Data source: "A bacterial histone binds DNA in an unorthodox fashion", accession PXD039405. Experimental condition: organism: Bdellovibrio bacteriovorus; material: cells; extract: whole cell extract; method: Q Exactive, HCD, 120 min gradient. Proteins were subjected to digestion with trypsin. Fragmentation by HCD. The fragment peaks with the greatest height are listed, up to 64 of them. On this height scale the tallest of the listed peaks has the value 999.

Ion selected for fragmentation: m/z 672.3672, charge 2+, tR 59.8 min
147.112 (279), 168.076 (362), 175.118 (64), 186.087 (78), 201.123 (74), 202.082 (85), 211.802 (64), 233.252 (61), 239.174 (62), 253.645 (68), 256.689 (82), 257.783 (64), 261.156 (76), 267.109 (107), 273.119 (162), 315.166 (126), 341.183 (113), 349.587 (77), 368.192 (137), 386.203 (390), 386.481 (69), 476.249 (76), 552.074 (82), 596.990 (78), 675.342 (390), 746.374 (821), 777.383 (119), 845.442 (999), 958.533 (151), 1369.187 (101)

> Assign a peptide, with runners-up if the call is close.
#1 LSNALVAAQQSNK (0.99)

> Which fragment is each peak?
147.11 [y1], 261.16 [y2], 476.25 [y4], 675.34 [y6], 746.37 [y7], 845.44 [y8], 958.53 [y9], 201.12 [b2], 315.17 [b3], 386.20 [b4], 368.19 [b4-H2O], 186.09 [internal NA], 202.08 [internal SN], 273.12 [internal SNA]